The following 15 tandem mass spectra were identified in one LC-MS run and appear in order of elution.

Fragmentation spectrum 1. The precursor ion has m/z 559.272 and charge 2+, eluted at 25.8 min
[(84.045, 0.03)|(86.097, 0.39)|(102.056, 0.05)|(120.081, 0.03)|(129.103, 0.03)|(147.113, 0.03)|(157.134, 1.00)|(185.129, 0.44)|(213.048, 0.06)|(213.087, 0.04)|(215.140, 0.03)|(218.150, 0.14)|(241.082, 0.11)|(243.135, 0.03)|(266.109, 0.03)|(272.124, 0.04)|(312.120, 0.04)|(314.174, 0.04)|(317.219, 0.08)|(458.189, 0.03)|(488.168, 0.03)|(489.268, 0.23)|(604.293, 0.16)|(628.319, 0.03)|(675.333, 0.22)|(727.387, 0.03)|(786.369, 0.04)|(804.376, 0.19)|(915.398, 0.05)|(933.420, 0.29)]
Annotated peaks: 147.113 -> y1 +K | 218.150 -> y2 +A | 317.219 -> y3 +V | 489.268 -> y5 +GD | 604.293 -> y6 +D | 675.333 -> y7 +A | 804.376 -> y8 +E | 933.420 -> y9 +E | 185.129 -> b2 +AL | 314.174 -> b3 +E | 129.103 -> y1-18 | 786.369 -> y8-18 | 157.134 -> a2 | 215.140 -> int(LE-28) | 243.135 -> int(LE) | 272.124 -> int(GDV) | 84.045 -> immonium E-18 | 86.097 -> immonium L/I | 102.056 -> immonium E
Likeliest peptide: ALEEADGDVAK
Match confidence: very strong
Intensity explained: 88%; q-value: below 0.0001; Protein: Translation elongation factor Ts (tsf, A0ACD4B1G6); Protein positions: 26-36

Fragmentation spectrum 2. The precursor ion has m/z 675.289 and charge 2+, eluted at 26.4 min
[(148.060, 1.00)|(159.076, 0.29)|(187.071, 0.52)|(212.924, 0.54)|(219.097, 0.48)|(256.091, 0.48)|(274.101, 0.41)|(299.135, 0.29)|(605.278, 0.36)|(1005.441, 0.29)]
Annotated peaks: 148.060 -> y1 +E | 219.097 -> y2 +A | 605.278 -> y5 +KEE | 1005.441 -> y9 | 187.071 -> b2 +AD | 274.101 -> b3 +S | 256.091 -> b3-18 | 159.076 -> a2
Likeliest peptide: ADSADDAVKEEAE
Match confidence: very strong
Intensity explained: 82%; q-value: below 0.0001; Protein: Large ribosomal subunit protein uL29 (rpmC, A0A4Y4B184); Protein positions: 93-105

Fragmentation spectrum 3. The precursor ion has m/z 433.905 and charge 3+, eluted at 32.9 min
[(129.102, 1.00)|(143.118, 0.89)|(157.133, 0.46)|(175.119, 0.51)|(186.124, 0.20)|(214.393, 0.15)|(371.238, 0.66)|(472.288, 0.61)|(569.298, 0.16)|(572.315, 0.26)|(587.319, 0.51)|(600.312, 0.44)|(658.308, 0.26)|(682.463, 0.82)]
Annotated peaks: 175.119 -> y1 +R | 371.238 -> y3 +PV | 186.124 -> y3^2 | 472.288 -> y4 +T | 587.319 -> y5 +D | 600.312 -> b6 | 143.118 -> a2 | 572.315 -> a6
Likeliest peptide: AVDRSALDTPVR
Match confidence: strong
Intensity explained: 59%; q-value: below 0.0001

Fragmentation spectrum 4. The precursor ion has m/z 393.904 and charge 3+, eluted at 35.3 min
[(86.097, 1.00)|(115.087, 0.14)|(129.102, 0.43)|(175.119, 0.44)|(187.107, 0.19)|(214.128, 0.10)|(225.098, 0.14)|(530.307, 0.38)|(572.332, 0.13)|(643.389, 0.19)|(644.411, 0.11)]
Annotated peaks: 175.119 -> y1 +R | 530.307 -> y5 | 643.389 -> y6 +L | 225.098 -> int(SH) | 86.097 -> immonium L/I
Likeliest peptide: AKSHLLGANLR
Match confidence: strong
Intensity explained: 66%; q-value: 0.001

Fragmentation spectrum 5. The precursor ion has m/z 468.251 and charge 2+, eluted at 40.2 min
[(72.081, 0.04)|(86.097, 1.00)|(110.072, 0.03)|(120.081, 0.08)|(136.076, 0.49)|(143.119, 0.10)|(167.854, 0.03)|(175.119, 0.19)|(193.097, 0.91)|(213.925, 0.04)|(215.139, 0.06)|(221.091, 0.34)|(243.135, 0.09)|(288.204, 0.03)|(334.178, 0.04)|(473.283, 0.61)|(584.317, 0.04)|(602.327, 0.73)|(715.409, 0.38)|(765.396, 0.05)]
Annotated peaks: 175.119 -> y1 +R | 288.204 -> y2 +L | 473.283 -> y4 +GQ | 602.327 -> y5 +E | 715.409 -> y6 +I | 221.091 -> b2 +GY | 334.178 -> b3 +I | 584.317 -> y5-18 | 193.097 -> a2 | 215.139 -> int(IE-28) | 243.135 -> int(IE) | 86.097 -> immonium L/I | 136.076 -> immonium Y
Likeliest peptide: GYIEGQLR
Match confidence: very strong
Intensity explained: 93%; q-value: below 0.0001

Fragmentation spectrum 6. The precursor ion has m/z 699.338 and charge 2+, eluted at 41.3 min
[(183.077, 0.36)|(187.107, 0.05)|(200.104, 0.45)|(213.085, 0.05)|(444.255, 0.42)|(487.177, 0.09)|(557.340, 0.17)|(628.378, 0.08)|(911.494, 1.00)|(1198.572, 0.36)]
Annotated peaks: 444.255 -> y4 | 557.340 -> y5 +L | 628.378 -> y6 +A | 911.494 -> y9 +PDA | 1198.572 -> y12 +DGD | 200.104 -> b2 +AQ | 487.177 -> b5 +DGD | 183.077 -> b2-17
Likeliest peptide: AQDGDPDAALPTAR
Match confidence: strong
Intensity explained: 97%; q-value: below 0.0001

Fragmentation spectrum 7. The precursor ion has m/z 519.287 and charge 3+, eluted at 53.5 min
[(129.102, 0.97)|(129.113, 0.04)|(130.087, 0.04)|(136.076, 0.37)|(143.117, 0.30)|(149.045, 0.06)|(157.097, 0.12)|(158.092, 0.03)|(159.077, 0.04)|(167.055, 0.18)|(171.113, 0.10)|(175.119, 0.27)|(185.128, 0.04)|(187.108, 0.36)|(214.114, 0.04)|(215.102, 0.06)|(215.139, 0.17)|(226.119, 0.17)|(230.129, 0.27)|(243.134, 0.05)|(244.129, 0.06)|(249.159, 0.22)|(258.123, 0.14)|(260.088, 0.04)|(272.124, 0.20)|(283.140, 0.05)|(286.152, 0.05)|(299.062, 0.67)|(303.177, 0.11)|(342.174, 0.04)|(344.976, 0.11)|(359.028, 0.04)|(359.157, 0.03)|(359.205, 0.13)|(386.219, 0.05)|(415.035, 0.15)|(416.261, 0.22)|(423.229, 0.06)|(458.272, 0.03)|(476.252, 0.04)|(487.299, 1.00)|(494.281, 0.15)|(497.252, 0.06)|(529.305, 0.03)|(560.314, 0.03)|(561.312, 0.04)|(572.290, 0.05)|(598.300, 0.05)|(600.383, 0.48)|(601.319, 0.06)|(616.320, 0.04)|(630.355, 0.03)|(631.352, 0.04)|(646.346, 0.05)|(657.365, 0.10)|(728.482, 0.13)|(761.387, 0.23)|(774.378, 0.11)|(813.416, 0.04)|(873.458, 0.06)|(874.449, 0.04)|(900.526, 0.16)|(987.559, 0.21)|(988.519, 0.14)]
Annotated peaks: 175.119 -> y1 +R | 359.205 -> y3 +PS | 458.272 -> y4 +V | 529.305 -> y5 +A | 630.355 -> y6 +T | 657.365 -> y12^2 | 243.134 -> b2 +LE | 813.416 -> b7 | 158.092 -> y1-17 | 342.174 -> y3-17 | 215.139 -> a2 | 129.113 -> immonium R
Likeliest peptide: LEAERVDITAVPSR
Match confidence: strong
Intensity explained: 10%; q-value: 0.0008; Protein: Phenylalanine--tRNA ligase alpha subunit (pheS, A0A4Y4B6A5); Protein positions: 103-116

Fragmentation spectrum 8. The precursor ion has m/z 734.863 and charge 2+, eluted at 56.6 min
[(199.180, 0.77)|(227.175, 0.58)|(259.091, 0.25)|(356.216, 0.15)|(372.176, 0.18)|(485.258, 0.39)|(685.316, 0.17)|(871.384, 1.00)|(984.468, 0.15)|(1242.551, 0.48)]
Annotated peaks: 685.316 -> y7 | 871.384 -> y9 +GE | 984.468 -> y10 +I | 1242.551 -> y12 +EE | 227.175 -> b2 +IL | 356.216 -> b3 +E | 485.258 -> b4 +E | 199.180 -> a2 | 259.091 -> int(EE) | 372.176 -> int(LEE)
Likeliest peptide: ILEEIGESGYGSSK
Match confidence: strong
Intensity explained: 100%; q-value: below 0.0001

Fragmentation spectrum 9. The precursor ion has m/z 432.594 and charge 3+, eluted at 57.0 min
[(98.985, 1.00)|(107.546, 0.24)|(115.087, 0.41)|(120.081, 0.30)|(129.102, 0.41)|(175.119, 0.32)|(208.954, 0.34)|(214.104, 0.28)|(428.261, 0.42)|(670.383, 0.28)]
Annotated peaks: 175.119 -> y1 +R | 428.261 -> y4 +GVP | 670.383 -> y6 +EI | 115.087 -> a2
Likeliest peptide: AALLEKEIGVPR
Match confidence: strong
Intensity explained: 36%; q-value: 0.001

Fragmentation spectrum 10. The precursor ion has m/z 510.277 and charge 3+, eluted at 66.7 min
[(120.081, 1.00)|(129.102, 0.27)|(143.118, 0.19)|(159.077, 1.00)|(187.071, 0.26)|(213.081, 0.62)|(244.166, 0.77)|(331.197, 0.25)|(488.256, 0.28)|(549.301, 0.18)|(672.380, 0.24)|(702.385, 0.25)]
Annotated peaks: 244.166 -> y2 +PK | 331.197 -> y3 +S | 549.301 -> y5 +FA | 187.071 -> b2 +DA | 129.102 -> y1-18 | 159.077 -> a2 | 120.081 -> immonium F
Likeliest peptide: DAEGRPLLQFASPK
Match confidence: strong
Intensity explained: 70%; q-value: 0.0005; Protein: Probable dual-specificity RNA methyltransferase RlmN (rlmN, A0A4Y4BAH4); Protein positions: 48-61

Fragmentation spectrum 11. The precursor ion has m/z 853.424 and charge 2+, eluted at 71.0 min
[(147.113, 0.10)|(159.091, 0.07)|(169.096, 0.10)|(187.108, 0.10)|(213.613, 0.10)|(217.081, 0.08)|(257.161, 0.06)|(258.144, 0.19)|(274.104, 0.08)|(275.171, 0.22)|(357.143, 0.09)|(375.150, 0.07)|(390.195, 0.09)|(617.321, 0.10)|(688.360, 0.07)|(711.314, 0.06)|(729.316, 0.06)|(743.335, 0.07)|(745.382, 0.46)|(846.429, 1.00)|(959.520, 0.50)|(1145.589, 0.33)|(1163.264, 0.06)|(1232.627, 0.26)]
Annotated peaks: 147.113 -> y1 +K | 275.171 -> y2 +Q | 390.195 -> y3 +D | 617.321 -> y5 +NI | 688.360 -> y6 +A | 745.382 -> y7 +G | 846.429 -> y8 +T | 959.520 -> y9 +I | 1145.589 -> y10 +W | 1232.627 -> y11 +S | 187.108 -> b2 +VS | 257.161 -> y2-18 | 258.144 -> y2-17 | 169.096 -> b2-18 | 729.316 -> b7-18 | 217.081 -> int(SE) | 274.104 -> int(SEG) | 375.150 -> int(SEGT) | 159.091 -> immonium W
Likeliest peptide: VSEGTSWITGANIDQK
Match confidence: very strong
Intensity explained: 91%; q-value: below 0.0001

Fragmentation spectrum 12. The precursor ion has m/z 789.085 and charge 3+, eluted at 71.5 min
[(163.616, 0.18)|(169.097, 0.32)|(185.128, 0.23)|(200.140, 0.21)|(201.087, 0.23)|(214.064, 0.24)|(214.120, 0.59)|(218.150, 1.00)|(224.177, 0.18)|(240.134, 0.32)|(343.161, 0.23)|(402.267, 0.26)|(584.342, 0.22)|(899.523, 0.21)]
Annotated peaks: 218.150 -> y2 +AK | 402.267 -> y4 +AL | 899.523 -> y9 | 214.120 -> b3 +AAA | 343.161 -> b4 +E | 584.342 -> b6 +KI | 200.140 -> y2-18 | 185.128 -> int(AL) | 201.087 -> int(AE)
Likeliest peptide: AAAEKIEADRFYTPTEAVALAK
Match confidence: strong
Intensity explained: 72%; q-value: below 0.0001; Protein: 50S ribosomal protein L1 (rplA, A0ACD4B4H9); Protein positions: 10-31

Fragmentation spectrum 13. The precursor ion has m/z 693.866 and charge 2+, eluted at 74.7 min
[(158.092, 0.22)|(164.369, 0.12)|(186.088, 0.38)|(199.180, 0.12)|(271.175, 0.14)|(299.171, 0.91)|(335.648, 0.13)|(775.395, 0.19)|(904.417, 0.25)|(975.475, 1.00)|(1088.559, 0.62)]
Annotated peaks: 775.395 -> y7 | 975.475 -> y9 +AE | 1088.559 -> y10 +I | 186.088 -> b2 +NA | 299.171 -> b3 +L | 158.092 -> a2 | 271.175 -> a3
Likeliest peptide: NALIAEAETEVAR
Match confidence: strong
Intensity explained: 85%; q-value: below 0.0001

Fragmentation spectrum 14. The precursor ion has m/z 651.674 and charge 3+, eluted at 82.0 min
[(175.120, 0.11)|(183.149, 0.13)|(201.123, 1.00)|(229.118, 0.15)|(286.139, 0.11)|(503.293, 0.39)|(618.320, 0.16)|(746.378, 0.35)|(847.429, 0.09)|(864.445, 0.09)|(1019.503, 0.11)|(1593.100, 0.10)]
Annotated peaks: 175.120 -> y1 +R | 503.293 -> y5 | 618.320 -> y6 +D | 746.378 -> y8 +GA | 847.429 -> y9 +T | 1019.503 -> y11 +TA | 229.118 -> b2 +DL | 286.139 -> b3 +G | 201.123 -> a2
Likeliest peptide: DLGLDVHAITATGADGAVTR
Match confidence: strong
Intensity explained: 89%; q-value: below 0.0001; Protein: 2-oxo acid dehydrogenase subunit E2 (NMQ05_05835, A0ACD4B9M7); Protein positions: 190-209

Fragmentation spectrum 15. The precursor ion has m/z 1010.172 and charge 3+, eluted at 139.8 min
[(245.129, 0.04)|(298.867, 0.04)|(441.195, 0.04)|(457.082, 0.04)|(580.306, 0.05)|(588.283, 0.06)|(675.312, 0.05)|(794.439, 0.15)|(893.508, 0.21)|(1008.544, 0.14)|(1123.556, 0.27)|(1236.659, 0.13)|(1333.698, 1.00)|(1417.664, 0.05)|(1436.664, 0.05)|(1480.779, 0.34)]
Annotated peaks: 580.306 -> y4 | 794.439 -> y6 +TL | 893.508 -> y7 +V | 1008.544 -> y8 +D | 1123.556 -> y9 +D | 1236.659 -> y10 +I | 1333.698 -> y11 +P | 1480.779 -> y12 +F | 588.283 -> b6 | 675.312 -> b7 +S | 1417.664 -> b15-18 | 245.129 -> int(FP) | 441.195 -> int(PIDD)
Likeliest peptide: ATIGNMSPEFGSTAAIFPIDDVTLEYLR
Match confidence: strong
Intensity explained: 95%; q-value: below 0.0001

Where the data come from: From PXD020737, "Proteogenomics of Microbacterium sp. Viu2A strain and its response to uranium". Taxonomy: Microbacterium sp. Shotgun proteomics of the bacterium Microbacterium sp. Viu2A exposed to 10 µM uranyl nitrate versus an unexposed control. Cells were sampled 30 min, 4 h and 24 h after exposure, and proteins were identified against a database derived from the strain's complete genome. Sample details: strain: Viu2A. Digest: trypsin. MS instrument: Q Exactive HF.